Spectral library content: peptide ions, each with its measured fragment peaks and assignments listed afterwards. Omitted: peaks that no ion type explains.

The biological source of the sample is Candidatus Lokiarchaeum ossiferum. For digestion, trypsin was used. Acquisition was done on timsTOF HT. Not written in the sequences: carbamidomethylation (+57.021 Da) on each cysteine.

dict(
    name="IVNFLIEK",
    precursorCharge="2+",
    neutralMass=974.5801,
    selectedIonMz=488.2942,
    msms=[(361.187, 51, "internal VNF"), (474.273, 119, "b4"), (502.327, 28, "y4"), (587.357, 61, "b5"), (649.394, 83, "y5"), (763.432, 999, "y6"), (862.505, 357, "y7")]
)
ID confidence: fairly high

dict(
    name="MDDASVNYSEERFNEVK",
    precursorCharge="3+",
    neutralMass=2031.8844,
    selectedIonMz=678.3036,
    msms=[(246.177, 49, "y2"), (274.103, 89, "internal DAS"), (362.097, 160, "b3"), (433.139, 104, "b4"), (520.166, 36, "b5"), (636.337, 60, "y5"), (650.812, 113, "y10²⁺"), (672.300, 37, "p-H2O³⁺"), (699.321, 39, "y11-NH3²⁺"), (707.834, 258, "y11²⁺"), (757.374, 219, "y12²⁺"), (792.421, 38, "y6"), (800.882, 718, "y13²⁺"), (836.400, 340, "y14²⁺"), (885.411, 82, "y15-NH3²⁺"), (885.833, 45, "b15-NH3²⁺"), (893.916, 581, "y15²⁺"), (951.434, 999, "y16²⁺")]
)
ID confidence: high

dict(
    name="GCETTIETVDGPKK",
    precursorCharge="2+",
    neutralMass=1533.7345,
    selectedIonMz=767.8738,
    msms=[(347.107, 276, "b3"), (429.288, 271, "y4"), (430.142, 192, "b4-H2O"), (448.146, 168, "b4"), (544.302, 244, "y10²⁺"), (544.313, 239, "y5"), (594.830, 376, "y11²⁺"), (644.278, 196, "b6-H2O"), (659.342, 492, "y12²⁺"), (739.360, 163, "y13²⁺"), (744.420, 261, "y7"), (758.875, 454, "p-H2O²⁺"), (873.470, 999, "y8"), (874.358, 137, "b8-H2O"), (986.553, 574, "y9"), (1087.594, 265, "y10"), (1188.658, 187, "y11"), (1317.679, 160, "y12")]
)
ID confidence: high

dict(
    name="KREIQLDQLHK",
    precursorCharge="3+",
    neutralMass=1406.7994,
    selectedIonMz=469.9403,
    msms=[(319.687, 317, "b5-NH3²⁺"), (379.211, 373, "internal QLH"), (397.216, 575, "b3-NH3"), (414.244, 464, "b3"), (433.738, 688, "b7-NH3²⁺"), (442.253, 267, "b7²⁺"), (463.933, 771, "p-H2O³⁺"), (464.261, 791, "p-NH3³⁺"), (497.765, 454, "b8-NH3²⁺"), (506.282, 412, "b8²⁺"), (509.324, 280, "b4-H2O"), (527.332, 402, "b4"), (631.354, 375, "b10²⁺"), (631.848, 365, "y10-NH3²⁺"), (638.355, 658, "b5-NH3"), (640.341, 882, "y5"), (640.354, 277, "y10²⁺"), (753.429, 999, "y6"), (883.499, 694, "b7")]
)
ID confidence: high